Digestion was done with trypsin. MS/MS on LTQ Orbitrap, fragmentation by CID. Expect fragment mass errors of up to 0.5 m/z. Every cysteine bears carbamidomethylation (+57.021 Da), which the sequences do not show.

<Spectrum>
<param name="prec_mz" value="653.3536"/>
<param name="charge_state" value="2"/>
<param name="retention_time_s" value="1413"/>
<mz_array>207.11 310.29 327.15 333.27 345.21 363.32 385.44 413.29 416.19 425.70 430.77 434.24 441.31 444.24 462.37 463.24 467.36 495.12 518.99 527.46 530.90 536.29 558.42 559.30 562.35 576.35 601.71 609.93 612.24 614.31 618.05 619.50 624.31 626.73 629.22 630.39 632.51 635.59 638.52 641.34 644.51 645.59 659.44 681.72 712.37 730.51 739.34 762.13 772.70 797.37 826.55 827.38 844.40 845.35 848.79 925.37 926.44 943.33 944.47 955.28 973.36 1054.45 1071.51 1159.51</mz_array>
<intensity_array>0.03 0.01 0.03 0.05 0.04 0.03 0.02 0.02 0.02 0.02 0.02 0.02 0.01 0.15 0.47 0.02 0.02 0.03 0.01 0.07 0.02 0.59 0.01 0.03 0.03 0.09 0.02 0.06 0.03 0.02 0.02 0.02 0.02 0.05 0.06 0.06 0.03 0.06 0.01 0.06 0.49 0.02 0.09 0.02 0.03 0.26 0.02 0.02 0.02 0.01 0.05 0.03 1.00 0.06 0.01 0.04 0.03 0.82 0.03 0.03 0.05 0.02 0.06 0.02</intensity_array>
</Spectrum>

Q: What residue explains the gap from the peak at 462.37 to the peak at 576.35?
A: Gap 113.98: asparagine (N), residue mass 114.04.

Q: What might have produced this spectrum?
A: SFKVNAPAGTWK (very strong, 99%)

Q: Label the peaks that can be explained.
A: 333.27 (y2); 562.35 (y5); 659.44 (y6); 730.51 (y7); 844.40 (y8); 943.33 (y9); 1071.51 (y10); 536.29 (y10++); 609.93 (y11++); 363.32 (b3); 462.37 (b4); 576.35 (b5); 973.36 (b10); 1159.51 (b11); 641.34 (y6-H2O); 712.37 (y7-H2O); 826.55 (y8-H2O); 925.37 (y9-H2O); 345.21 (b3-H2O); 444.24 (b4-H2O); 559.30 (b5-NH3); 207.11 (a2); 644.51 (p-H2O++); 463.24 (b4 isotope); 845.35 (y8 isotope); 944.47 (y9 isotope)

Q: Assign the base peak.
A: The ion y8 gives the peak at m/z 844.40; it corresponds to the last 8 residues (NAPAGTWK), charge 1+.

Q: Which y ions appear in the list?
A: y2, y5, y6, y7, y8, y9, y10 and y11.